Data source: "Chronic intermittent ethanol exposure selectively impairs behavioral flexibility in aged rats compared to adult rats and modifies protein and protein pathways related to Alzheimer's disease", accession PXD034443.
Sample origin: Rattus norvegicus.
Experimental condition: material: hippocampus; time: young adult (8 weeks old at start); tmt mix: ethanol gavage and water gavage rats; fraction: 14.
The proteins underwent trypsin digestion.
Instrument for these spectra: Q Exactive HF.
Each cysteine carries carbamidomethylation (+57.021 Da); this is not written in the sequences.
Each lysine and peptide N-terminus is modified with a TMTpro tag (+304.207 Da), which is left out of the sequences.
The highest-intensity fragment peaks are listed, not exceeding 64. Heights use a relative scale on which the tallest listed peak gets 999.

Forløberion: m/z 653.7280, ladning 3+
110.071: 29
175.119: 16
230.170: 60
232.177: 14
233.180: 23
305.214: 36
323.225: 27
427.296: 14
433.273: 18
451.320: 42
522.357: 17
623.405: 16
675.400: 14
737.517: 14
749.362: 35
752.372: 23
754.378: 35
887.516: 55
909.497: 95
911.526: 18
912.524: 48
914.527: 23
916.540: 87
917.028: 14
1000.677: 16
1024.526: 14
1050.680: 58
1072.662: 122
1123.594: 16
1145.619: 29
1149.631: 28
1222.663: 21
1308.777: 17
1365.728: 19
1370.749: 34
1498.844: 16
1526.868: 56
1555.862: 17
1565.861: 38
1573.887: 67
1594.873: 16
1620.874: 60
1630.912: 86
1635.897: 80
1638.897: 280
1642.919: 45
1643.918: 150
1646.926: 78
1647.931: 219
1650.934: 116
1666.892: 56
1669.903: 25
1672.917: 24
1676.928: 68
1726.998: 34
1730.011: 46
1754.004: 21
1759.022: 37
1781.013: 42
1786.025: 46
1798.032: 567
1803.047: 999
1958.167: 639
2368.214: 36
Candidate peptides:
1. KVVDYTTAK, carrying a sodium ion in place of a proton (+21.982 Da) at an undetermined site [low]
Fragment ions: 305.214 (whole tag) | 451.320 (y1) | 522.357 (y2) | 623.405 (y3) | 737.517 (b1) | 887.516 (y5) | 1024.526 (y6) | 1072.662 (b4) | 1123.594 (y7) | 1222.663 (y8)